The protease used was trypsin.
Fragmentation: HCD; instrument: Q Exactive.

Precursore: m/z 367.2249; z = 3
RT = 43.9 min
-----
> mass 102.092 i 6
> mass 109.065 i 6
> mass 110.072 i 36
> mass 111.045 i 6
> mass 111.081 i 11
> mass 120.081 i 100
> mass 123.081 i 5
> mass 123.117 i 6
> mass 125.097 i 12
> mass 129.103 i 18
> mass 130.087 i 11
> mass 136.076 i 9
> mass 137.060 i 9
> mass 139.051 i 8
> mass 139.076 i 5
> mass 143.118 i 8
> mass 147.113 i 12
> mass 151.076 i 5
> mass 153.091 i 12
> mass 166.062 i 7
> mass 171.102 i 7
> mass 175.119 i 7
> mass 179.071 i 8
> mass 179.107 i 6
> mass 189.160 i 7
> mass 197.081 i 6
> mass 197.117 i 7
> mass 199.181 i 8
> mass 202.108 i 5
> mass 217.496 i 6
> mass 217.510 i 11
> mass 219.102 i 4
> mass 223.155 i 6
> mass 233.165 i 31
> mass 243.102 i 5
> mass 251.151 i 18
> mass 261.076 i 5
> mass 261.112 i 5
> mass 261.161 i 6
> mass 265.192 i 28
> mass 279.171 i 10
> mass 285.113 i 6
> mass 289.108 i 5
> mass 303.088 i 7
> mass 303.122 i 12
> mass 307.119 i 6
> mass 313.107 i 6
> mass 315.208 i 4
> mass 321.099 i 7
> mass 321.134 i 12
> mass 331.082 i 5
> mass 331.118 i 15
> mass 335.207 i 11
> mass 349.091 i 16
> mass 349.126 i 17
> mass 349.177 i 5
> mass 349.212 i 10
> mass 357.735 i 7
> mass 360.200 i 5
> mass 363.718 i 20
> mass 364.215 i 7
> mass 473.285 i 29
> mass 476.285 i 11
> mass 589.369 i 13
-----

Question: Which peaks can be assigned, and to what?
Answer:
- imm. F, 120.08
- imm. H, 110.07
- a2, 233.17
- y5²⁺, 363.72
- y1-H2O, 129.10
- y4, 589.37
- y1, 147.11
- y1-NH3, 130.09
- y3, 476.29
- b2, 261.16

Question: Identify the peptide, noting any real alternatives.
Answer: FLIHLSK(+114.04)K
Confidence: 0.95

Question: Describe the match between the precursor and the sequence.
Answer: That is an error of -1.9 ppm, since the calculated m/z is 367.2256.

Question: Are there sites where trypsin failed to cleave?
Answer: It has none.